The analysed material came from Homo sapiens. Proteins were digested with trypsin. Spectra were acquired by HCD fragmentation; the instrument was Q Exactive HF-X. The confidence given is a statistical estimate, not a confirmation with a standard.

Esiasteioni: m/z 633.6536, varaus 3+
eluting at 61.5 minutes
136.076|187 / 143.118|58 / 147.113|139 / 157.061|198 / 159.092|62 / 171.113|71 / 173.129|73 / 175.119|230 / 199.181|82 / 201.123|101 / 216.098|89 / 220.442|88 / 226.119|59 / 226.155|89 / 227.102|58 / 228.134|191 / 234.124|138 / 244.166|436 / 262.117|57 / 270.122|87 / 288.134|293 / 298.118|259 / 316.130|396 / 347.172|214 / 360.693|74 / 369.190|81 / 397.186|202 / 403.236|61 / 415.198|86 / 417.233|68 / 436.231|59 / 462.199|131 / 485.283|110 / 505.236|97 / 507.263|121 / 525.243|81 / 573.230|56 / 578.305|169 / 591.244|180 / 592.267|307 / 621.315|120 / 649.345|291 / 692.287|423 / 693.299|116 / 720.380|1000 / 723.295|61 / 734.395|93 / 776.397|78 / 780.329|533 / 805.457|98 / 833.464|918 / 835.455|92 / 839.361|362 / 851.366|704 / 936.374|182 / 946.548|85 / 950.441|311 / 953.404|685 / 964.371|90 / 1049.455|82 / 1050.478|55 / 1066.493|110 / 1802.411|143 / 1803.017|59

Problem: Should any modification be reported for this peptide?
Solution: Modifications to report: none.

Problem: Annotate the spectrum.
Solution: y1 = 147.113; y2-H2O = 226.155; b2 = 228.134; NF-CO internal = 234.124; y2 = 244.166; NF internal = 262.117; y3 = 347.172; b8++ = 360.693; b9++ = 417.233; b4 = 436.231; y4 = 462.199; b5 = 507.263; y5-H2O = 573.230; b6 = 578.305; y5 = 591.244; b7 = 649.345; y6 = 692.287; b8 = 720.380; b9 = 833.464; y7 = 839.361; y8-NH3 = 936.374; b10 = 946.548; y8 = 953.404; y9-NH3 = 1049.455; y9 = 1066.493

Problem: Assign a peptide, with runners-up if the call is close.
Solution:
* VQAHAAAALINFTEDCPK	near certain, 99%